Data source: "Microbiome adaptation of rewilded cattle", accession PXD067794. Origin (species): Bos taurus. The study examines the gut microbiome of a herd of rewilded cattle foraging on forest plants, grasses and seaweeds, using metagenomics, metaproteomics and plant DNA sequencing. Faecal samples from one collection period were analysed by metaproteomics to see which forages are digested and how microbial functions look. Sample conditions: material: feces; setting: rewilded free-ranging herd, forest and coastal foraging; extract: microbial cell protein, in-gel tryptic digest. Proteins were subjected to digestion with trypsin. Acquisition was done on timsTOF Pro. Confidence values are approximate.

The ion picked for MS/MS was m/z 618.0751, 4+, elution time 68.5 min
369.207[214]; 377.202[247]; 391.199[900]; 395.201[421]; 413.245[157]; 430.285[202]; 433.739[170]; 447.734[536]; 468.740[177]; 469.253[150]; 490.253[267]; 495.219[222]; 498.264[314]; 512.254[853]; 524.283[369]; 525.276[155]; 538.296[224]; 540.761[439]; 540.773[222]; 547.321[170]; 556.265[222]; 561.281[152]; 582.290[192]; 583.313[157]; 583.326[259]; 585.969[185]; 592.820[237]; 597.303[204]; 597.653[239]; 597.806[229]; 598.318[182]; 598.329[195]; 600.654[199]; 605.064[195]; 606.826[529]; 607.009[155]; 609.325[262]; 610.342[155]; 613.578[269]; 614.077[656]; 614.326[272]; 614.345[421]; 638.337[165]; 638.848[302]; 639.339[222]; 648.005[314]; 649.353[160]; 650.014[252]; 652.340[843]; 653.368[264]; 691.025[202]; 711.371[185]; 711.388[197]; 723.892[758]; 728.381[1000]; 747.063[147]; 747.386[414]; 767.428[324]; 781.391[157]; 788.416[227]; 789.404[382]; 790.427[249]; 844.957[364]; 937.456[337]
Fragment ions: {"y4": 524.283, "y5 +Q": 652.340, "y6 +H": 789.404, "y6^2": 395.201, "y7^2 +F": 468.740, "y8^2 +I": 525.276, "y10^2 +IN": 638.848, "y12^2 +GI": 723.892, "y13^2 +E": 788.416, "y14^2 +L": 844.957, "y18^3": 747.386, "y19^4 +K": 592.820, "b6": 781.391, "b6^2": 391.199, "b7^2 +L": 447.734, "b8^2 +E": 512.254, "b9^2 +G": 540.773, "b10^2 +I": 597.303, "b13^2 +INI": 767.428, "b16^3 +FHQ": 649.353, "precursor-H2O^4": 613.578, "b10^2 iso1": 597.806}
Proposed sequence: TKLEDH(cam)LEGIINIFHQYSVR (0.25); else (cam)-TKLEDHLEGIINIFHQYSVR (0.20); else TK(cam)LEDHLEGIINIFHQYSVR (0.15); else TKLED(cam)HLEGIINIFHQYSVR (0.05)
Same sequence; the site is what is uncertain.
Precursor neutral mass: 2468.271 Da